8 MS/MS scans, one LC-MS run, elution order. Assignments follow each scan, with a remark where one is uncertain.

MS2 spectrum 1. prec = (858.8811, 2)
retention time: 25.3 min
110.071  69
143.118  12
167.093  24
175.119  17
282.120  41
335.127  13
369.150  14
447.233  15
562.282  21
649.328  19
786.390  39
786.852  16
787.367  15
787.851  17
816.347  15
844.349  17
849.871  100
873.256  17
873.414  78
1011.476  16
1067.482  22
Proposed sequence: SGHSGSHH(cam)SHTTSQGR (65%); or SGHSGSH(cam)HSHTTSQGR (5%)
Positional isomers that this scan does not fully resolve.
Precursor neutral mass: 1715.748 Da
Ion assignments (best match): 110.071: imm(H), 175.119: y1, 282.120: b3, 369.150: b4, 447.233: y4, 649.328: y6, 786.390: y7, 786.852: y14^2, 816.347: a8, 844.349: b8, 849.871: parent-H2O^2, 873.414: y8, 1067.482: y9

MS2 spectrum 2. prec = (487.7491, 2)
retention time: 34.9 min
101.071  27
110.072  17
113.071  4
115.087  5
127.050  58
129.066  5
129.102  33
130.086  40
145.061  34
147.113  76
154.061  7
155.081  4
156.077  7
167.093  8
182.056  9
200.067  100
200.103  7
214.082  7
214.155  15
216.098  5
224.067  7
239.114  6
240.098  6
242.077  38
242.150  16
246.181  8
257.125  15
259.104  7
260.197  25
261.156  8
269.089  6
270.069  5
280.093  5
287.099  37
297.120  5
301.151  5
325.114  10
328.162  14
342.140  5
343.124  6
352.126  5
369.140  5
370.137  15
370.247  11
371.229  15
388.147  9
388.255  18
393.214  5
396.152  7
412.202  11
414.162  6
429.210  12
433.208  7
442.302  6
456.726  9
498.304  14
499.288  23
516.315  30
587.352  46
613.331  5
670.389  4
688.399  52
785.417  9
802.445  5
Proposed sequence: (cam)-DNTAQQIK (85%); or D(cam)NTAQQIK (5%)
Positional isomers that this scan does not fully resolve.
Precursor neutral mass: 973.484 Da
Ion assignments (best match): 101.071: imm(Q), 129.102: y1-H2O, 130.086: y1-NH3, 145.061: a1, 147.113: y1, 200.103: int AQ, 214.155: int QI-CO, 216.098: int NT, 242.150: int QI, 257.125: int QQ, 259.104: a2, 260.197: y2, 269.089: b2-H2O, 270.069: b2-NH3, 287.099: b2, 301.151: int TAQ, 328.162: int AQQ, 370.137: b3-H2O, 370.247: y3-H2O, 371.229: y3-NH3, 388.147: b3, 388.255: y3, 393.214: y7-NH3^2, 429.210: int TAQQ, 498.304: y4-H2O, 499.288: y4-NH3, 516.315: y4, 587.352: y5, 670.389: y6-H2O, 688.399: y6, 785.417: y7-NH3, 802.445: y7

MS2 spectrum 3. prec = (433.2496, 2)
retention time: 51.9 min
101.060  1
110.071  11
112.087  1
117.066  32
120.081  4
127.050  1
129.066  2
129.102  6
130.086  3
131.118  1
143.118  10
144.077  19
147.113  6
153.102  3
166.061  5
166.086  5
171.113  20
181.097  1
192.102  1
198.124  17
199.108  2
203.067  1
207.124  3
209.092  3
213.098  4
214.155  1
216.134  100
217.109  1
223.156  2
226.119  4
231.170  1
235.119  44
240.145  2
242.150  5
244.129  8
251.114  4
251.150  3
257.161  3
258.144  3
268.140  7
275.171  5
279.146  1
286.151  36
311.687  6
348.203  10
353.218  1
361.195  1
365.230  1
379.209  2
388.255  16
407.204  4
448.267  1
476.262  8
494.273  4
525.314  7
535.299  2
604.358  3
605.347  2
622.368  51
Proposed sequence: (cam)-SVPHLQK (70%)
Precursor neutral mass: 864.485 Da
Ion assignments: 110.071: imm(H), 117.066: a1, 129.102: y1-H2O, 130.086: y1-NH3, 147.113: y1, 207.124: int PH-CO, 214.155: int LQ-CO, 216.134: a2, 223.156: int HL-CO, 226.119: b2-H2O, 235.119: int PH, 242.150: int LQ, 244.129: b2, 251.150: int HL, 257.161: y2-H2O, 258.144: y2-NH3, 275.171: y2, 311.687: y5^2, 348.203: int PHL, 379.209: int HLQ, 388.255: y3, 476.262: int PHLQ, 525.314: y4, 605.347: y5-NH3, 622.368: y5

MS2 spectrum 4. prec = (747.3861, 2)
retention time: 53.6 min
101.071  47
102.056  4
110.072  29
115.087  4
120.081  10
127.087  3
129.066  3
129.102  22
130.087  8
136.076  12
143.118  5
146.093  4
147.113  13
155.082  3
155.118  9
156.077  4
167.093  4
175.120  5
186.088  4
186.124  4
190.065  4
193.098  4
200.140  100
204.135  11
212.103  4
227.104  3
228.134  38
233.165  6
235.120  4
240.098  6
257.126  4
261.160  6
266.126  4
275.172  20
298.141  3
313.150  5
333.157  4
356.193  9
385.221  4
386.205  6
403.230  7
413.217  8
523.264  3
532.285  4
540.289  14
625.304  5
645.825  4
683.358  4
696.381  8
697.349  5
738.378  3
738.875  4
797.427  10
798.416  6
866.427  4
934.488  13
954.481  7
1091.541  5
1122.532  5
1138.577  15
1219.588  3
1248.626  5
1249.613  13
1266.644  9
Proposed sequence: (cam)-AVQGFHTGVHQAGK (85%)
Precursor neutral mass: 1492.758 Da
Ion assignments: 101.071: a1, 110.072: imm(H), 120.081: imm(F), 129.066: b1, 129.102: y1-H2O, 130.087: y1-NH3, 147.113: y1, 186.088: int QG, 186.124: y2-H2O, 200.140: a2, 204.135: y2, 228.134: b2, 257.126: int QAG, 266.126: int HQ, 275.172: y3, 333.157: int QGF, 356.193: b3, 385.221: y4-H2O, 386.205: y4-NH3, 403.230: y4, 413.217: b4, 523.264: y5-NH3, 540.289: y5, 625.304: y12-NH3^2, 645.825: b12^2, 683.358: y13^2, 696.381: y7, 697.349: b6, 738.378: parent-H2O^2, 738.875: parent-NH3^2, 797.427: y8, 934.488: y9, 954.481: b9, 1091.541: b10, 1138.577: y11, 1219.588: b11, 1248.626: y12-H2O, 1249.613: y12-NH3, 1266.644: y12

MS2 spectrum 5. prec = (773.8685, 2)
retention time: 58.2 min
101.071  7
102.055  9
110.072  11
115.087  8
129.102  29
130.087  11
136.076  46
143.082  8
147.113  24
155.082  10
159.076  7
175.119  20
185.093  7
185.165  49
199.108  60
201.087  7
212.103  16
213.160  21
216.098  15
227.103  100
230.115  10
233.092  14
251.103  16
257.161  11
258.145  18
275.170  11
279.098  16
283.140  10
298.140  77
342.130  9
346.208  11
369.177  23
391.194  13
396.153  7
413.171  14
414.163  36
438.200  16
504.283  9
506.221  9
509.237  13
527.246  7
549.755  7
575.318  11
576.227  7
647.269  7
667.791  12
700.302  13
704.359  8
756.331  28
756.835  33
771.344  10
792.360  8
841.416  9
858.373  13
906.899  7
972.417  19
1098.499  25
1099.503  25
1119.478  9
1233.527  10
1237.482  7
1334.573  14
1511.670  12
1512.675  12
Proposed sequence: VITNFNSAH(cam)DTDR (75%)
Precursor neutral mass: 1545.722 Da
Ion assignments: 110.072: imm(H), 175.119: y1, 185.165: a2, 213.160: b2, 391.194: y3, 506.221: y4, 575.318: b5, 667.791: y11^2, 700.302: y5, 771.344: y6, 858.373: y7, 972.417: y8, 1119.478: y9, 1233.527: y10, 1334.573: y11

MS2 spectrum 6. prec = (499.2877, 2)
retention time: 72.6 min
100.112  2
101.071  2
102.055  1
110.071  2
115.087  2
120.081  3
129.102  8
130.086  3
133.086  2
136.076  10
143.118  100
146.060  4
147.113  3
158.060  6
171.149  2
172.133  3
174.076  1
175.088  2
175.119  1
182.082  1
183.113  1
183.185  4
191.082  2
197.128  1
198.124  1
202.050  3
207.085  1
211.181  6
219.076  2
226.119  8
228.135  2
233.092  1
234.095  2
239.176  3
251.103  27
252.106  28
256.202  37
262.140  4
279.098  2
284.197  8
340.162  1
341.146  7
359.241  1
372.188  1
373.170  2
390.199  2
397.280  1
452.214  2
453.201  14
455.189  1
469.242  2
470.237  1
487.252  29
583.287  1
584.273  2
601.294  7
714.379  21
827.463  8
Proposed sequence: (cam)-ILLNPQDK (90%)
Precursor neutral mass: 996.561 Da
Ion assignments: 101.071: imm(Q), 129.102: y1-H2O, 130.086: y1-NH3, 143.118: a1, 147.113: y1, 198.124: int PQ-CO, 226.119: int PQ, 228.135: int LN, 256.202: a2, 262.140: y2, 284.197: b2, 340.162: int NPQ, 341.146: int PQD, 372.188: y3-H2O, 373.170: y3-NH3, 390.199: y3, 397.280: b3, 455.189: int NPQD, 469.242: y4-H2O, 487.252: y4, 583.287: y5-H2O, 584.273: y5-NH3, 601.294: y5, 714.379: y6, 827.463: y7

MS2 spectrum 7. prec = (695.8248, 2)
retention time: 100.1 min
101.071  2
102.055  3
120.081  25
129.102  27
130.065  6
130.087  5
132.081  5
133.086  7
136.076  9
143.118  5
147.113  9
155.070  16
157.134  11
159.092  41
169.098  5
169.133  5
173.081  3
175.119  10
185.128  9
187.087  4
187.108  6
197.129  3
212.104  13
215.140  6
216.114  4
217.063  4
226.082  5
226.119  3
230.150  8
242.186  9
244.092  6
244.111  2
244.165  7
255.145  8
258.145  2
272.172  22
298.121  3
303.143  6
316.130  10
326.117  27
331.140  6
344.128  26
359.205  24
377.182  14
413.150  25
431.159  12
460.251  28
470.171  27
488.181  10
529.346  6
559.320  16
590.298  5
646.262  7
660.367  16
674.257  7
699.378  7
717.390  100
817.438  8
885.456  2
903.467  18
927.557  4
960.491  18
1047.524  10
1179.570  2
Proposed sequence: C(pyrocam)TVSGWGTVTSPR (70%)
Precursor neutral mass: 1389.635 Da
Ion assignments: 159.092: imm(W), 169.098: int VS-H2O, 175.119: y1, 187.108: int VS, 216.114: int GW-CO, 217.063: a2, 244.111: int GW, 255.145: y2-NH3, 258.145: int GTV, 272.172: y2, 316.130: a3, 326.117: b3-H2O, 331.140: int SGW, 344.128: b3, 359.205: y3, 413.150: b4-H2O, 431.159: b4, 460.251: y4, 470.171: b5-H2O, 488.181: b5, 559.320: y5, 646.262: a6, 660.367: y6, 674.257: b6, 699.378: y7-H2O, 717.390: y7, 885.456: y8-H2O, 903.467: y8, 960.491: y9, 1047.524: y10

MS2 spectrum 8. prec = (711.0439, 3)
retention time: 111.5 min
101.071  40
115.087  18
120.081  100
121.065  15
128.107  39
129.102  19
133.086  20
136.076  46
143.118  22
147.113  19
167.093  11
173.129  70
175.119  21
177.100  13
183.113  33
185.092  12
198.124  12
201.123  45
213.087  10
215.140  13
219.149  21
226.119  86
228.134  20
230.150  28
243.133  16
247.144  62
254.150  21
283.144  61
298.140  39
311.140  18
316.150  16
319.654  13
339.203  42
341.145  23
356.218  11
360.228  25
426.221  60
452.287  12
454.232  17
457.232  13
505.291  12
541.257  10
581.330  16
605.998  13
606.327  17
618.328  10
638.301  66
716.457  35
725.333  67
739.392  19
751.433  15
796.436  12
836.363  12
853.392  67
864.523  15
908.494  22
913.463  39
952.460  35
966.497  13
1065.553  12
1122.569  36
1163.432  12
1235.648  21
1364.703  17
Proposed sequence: VTDPQLLELGLVQSPDGH(cam)R (75%)
Precursor neutral mass: 2130.110 Da
Ion assignments: 101.071: imm(Q), 173.129: a2, 175.119: y1, 183.113: b2-H2O, 201.123: b2, 298.140: b3-H2O, 311.140: y5-NH3^2, 316.150: b3, 319.654: y5^2, 339.203: int PQL, 341.145: int DPQ, 356.218: int LLE, 426.221: y3, 452.287: int PQLL, 454.232: int DPQL, 541.257: b5, 581.330: int PQLLE, 605.998: y16^3, 606.327: y16^3 isotope, 618.328: y11^2, 638.301: y5, 725.333: y6, 739.392: y13^2, 836.363: y7-NH3, 853.392: y7, 908.494: y16^2, 952.460: y8, 1065.553: y9, 1122.569: y10, 1235.648: y11, 1364.703: y12

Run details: Sample species: Homo sapiens. The study evaluates tape stripping of the stratum corneum as a non-invasive way to profile the skin proteome in actinic keratosis. Tape strips from lesional and normal skin of five patients were analysed by label-free LC-MS/MS, each in two technical replicate injections. The peptides result from digestion with trypsin. Data were collected with HCD fragmentation on Q Exactive.